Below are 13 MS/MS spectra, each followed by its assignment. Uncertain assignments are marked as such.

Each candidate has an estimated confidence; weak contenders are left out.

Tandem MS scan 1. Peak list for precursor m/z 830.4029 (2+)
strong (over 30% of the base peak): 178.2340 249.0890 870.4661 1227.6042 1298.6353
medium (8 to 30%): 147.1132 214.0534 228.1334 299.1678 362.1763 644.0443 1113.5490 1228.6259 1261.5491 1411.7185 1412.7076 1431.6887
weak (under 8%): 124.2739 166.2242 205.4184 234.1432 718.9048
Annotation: 870.47 -> y7 | 1113.55 -> y9 +NE | 1227.60 -> y10 +N | 1298.64 -> y11 +A | 1411.72 -> y12 +I | 249.09 -> b2 +TM(ox) | 362.18 -> b3 +I | 228.13 -> int NL
Peptide call: TM(ox)IANNEPLENLER (90%)
Molecular formula: C68H114N20O26S
Bonds covered: 5 of 13
Residues the ladder does not order: T1-M2, N6-E7, P8-R14

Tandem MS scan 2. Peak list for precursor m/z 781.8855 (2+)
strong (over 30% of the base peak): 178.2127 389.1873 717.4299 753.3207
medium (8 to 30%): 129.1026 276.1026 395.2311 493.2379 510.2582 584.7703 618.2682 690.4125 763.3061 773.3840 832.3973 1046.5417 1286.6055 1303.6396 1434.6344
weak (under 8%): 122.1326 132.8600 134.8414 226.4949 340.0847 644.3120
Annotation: 395.23 -> y3 +FTK | 510.26 -> y4 +D | 832.40 -> y7 +ANH | 1046.54 -> y9 +TL | 1303.64 -> y11 +QE | 584.77 -> b10++ | 129.10 -> y1-H2O | 493.24 -> y4-NH3 | 1286.61 -> y11-NH3 | 773.38 -> p-NH3++
Peptide call: KMQETLANHDFTK (90%)
Molecular formula: C67H107N19O22S
Bonds covered: 5 of 12
Residues the ladder does not order: K1-M2, Q3-E4, T5-L6, A7-H9, F11-K13

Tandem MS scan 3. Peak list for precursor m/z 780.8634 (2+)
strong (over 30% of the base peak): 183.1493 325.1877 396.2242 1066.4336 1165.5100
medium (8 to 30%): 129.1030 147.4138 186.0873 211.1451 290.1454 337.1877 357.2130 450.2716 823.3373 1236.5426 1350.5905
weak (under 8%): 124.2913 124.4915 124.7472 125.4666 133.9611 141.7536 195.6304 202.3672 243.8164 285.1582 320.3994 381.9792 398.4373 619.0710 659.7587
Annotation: 823.34 -> y7 | 1066.43 -> y9 +GW | 1165.51 -> y10 +V | 1236.54 -> y11 +A | 1350.59 -> y12 +N | 211.15 -> b2 +PL | 325.19 -> b3 +N | 396.22 -> b4 +A | 129.10 -> y1-H2O | 183.15 -> a2 | 186.09 -> int NA | 285.16 -> int NAV
Peptide call: PLNAVGWSSEEDEK (90%)
Molecular formula: C67H101N17O26
Bonds covered: 5 of 13
Residues the ladder does not order: P1-L2, G6-W7, S8-K14

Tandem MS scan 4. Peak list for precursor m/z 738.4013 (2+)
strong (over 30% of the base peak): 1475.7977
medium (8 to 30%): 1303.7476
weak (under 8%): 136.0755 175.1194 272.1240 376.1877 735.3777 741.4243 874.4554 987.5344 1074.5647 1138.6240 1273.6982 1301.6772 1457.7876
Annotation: 175.12 -> y1 +R | 735.38 -> y6 | 1303.75 -> y11 | 272.12 -> b3 +GDV | 741.42 -> b7 | 1138.62 -> b11 | 1301.68 -> b12 +Y | 874.46 -> y7-NH3 | 987.53 -> y8-NH3 | 1074.56 -> y9-NH3 | 1475.80 -> p | 136.08 -> immonium Y
Peptide call: GDVLSLRPTQAYR (90%)
Molecular formula: C64H106N20O20
Bonds covered: 5 of 12
Residues the ladder does not order: G1-D2, L4-R7, P8-A11

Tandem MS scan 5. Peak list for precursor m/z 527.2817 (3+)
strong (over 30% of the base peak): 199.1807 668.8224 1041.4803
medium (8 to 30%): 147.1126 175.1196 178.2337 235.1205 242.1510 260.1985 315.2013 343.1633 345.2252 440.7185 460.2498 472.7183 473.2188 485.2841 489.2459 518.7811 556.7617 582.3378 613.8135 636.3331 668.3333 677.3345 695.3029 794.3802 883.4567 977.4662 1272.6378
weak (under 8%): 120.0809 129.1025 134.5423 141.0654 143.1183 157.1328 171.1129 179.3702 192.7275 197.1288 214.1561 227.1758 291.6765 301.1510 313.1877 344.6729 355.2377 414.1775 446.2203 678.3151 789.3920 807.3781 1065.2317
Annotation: 175.12 -> y1 +R | 345.23 -> y3 +VA | 460.25 -> y4 +D | 472.72 -> y8++ | 1041.48 -> y9 +P | 556.76 -> y10++ +A | 677.33 -> y12++ +QL | 227.18 -> b2 +LL | 355.24 -> b3 +Q | 440.72 -> y8-CH4SO++ | 668.33 -> y12-H2O++ | 668.82 -> y12-NH3++ | 199.18 -> a2 | 143.12 -> int VA-CO | 171.11 -> int VA | 214.16 -> int LQ-CO | 235.12 -> int PH | 242.15 -> int LQ | 313.19 -> int QLA
Peptide call: LLQLAPHEM(ox)ADVAR (99%)
Molecular formula: C68H114N20O21S
Bonds covered: 8 of 13
Residues the ladder does not order: H7-A10, V12-A13

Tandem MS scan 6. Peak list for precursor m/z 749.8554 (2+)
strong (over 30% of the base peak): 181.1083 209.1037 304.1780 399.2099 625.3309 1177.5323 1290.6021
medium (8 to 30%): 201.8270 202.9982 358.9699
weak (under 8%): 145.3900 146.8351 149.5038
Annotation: 399.21 -> y3 +HSR | 1177.53 -> y11 | 1290.60 -> y12 +I | 209.10 -> b2 +HA | 304.18 -> b3-H2O | 181.11 -> a2
Peptide call: HAIGGTEYGVDHSR (60%)

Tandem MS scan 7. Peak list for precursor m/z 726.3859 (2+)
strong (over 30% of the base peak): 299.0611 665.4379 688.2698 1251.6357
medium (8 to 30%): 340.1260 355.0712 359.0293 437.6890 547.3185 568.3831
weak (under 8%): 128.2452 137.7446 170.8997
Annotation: 568.38 -> y5 | 665.44 -> y6 +P | 340.13 -> b3 +(pyro)-QNN | 688.27 -> b6 +YNA
Peptide call: (pyro)-QNNYNAVPPPVKK (90%)
Molecular formula: C66H102N18O19
Bonds covered: 4 of 12
Residues the ladder does not order: Q1-N3, Y4-A6, P9-K13

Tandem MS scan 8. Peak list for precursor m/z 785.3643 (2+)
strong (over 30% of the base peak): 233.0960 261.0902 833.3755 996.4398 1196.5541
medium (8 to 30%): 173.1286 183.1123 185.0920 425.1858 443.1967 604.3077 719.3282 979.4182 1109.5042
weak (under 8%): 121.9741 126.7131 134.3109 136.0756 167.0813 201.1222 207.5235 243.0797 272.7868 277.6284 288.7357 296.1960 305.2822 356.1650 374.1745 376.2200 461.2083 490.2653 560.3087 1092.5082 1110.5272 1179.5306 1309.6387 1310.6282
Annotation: 376.22 -> y4 | 490.27 -> y5 +N | 604.31 -> y6 +N | 719.33 -> y7 +D | 833.38 -> y8 +N | 996.44 -> y9 +Y | 1196.55 -> y11 +SI | 1309.64 -> y12 +L | 261.09 -> b2 +EM | 374.17 -> b3 +L | 461.21 -> b4 +S | 201.12 -> y2-NH3 | 979.42 -> y9-NH3 | 1092.51 -> y10-NH3 | 1179.53 -> y11-NH3 | 243.08 -> b2-H2O | 356.17 -> b3-H2O | 443.20 -> b4-H2O | 233.10 -> a2 | 136.08 -> immonium Y
Peptide call: EMLSIYNDNNGTAK (99%)
Molecular formula: C65H104N18O25S
Bonds covered: 9 of 13
Residues the ladder does not order: E1-M2, G11-K14

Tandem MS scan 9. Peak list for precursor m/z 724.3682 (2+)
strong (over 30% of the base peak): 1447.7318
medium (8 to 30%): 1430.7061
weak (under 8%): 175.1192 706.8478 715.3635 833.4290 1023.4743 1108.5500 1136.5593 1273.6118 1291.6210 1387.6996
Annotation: 175.12 -> y1 +R | 833.43 -> y7 | 1291.62 -> y11 | 1023.47 -> b9 | 1136.56 -> b10 +L | 1273.61 -> b11 +H | 715.36 -> p-H2O++ | 1447.73 -> p
Peptide call: RSELESSYALHR (90%)
Molecular formula: C61H98N20O21
Bonds covered: 5 of 11
Residues the ladder does not order: S2-E5, S6-A9

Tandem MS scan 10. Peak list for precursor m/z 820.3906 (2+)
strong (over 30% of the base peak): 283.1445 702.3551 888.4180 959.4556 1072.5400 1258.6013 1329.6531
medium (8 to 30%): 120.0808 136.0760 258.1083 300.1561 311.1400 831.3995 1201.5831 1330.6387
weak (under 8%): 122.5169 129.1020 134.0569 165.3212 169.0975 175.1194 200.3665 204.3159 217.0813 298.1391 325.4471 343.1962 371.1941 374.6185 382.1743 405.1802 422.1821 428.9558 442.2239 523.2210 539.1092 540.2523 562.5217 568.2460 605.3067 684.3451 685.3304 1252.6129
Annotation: 175.12 -> y1 +R | 605.31 -> y5 | 702.36 -> y6 +P | 831.40 -> y7 +E | 888.42 -> y8 +G | 959.46 -> y9 +A | 1072.54 -> y10 +L | 1201.58 -> y11 +E | 1258.60 -> y12 +G | 1329.65 -> y13 +A | 311.14 -> b2 +YF | 382.17 -> b3 +A | 568.25 -> b5 +GE | 684.35 -> y6-H2O | 685.33 -> y6-NH3 | 283.14 -> a2 | 258.11 -> int AGE | 300.16 -> int GEL | 371.19 -> int AGEL | 405.18 -> int FAGE | 120.08 -> immonium F | 136.08 -> immonium Y
Peptide call: YFAGELAGEPSNTQR (99%)
Molecular formula: C71H106N20O25
Bonds covered: 10 of 14
Residues the ladder does not order: Y1-F2, S11-Q14

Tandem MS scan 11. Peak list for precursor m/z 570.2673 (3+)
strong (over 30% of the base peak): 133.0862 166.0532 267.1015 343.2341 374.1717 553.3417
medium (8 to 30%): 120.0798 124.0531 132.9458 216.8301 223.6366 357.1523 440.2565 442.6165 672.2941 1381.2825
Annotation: 166.05 -> y1 +M(ox) | 267.10 -> y2 +T | 357.15 -> b3 +NNQ | 672.29 -> b6 +SDI | 374.17 -> int IME
Peptide call: NNQSDIVNAIMELTM(ox) (90%)
Molecular formula: C69H117N19O27S2
Bonds covered: 4 of 14
Residues the ladder does not order: N1-Q3, S4-I6, V7-L13

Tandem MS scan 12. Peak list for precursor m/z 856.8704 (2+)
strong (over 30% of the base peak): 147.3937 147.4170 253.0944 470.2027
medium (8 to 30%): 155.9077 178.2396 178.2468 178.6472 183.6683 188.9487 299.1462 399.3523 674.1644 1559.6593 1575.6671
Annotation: 470.20 -> y3 +C(cam)YK | 1575.67 -> y14 | 253.09 -> b2 +HD
Peptide call: HDAATNFVDASNC(cam)YK (60%)

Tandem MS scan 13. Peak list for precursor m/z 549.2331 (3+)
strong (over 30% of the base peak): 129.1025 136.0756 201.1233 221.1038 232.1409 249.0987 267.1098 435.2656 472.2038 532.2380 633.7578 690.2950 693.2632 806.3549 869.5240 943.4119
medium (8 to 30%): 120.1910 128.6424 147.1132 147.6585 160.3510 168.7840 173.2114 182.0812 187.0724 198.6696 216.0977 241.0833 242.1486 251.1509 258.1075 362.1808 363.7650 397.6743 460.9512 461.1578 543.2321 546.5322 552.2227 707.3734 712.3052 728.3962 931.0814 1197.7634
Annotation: 232.14 -> y2 +GR | 693.26 -> y6 | 806.35 -> y7 +L | 943.41 -> y8 +H | 472.20 -> y8++ | 552.22 -> y9++ +C(cam) | 633.76 -> y10++ +Y | 690.30 -> y11++ +L | 267.11 -> b2 +EH | 249.10 -> b2-H2O | 362.18 -> b3-H2O | 543.23 -> p-H2O+++ | 187.07 -> int DA | 251.15 -> int HL | 461.16 -> int YC(cam)H | 136.08 -> immonium Y
Peptide call: EHLYC(cam)HLC(cam)DADGR (99%)
Molecular formula: C67H100N22O23S2
Bonds covered: 7 of 12
Residues the ladder does not order: E1-H2, C8-D11, G12-R13

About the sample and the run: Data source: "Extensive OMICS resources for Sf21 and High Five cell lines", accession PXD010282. The study covers Spodoptera frugiperda and Trichoplusia ni. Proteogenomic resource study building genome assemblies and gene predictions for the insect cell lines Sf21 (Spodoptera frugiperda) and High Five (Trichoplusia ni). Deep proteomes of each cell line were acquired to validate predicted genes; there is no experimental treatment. Digest: trypsin. Charge deconvolution was applied to those fragments whose charge was readable.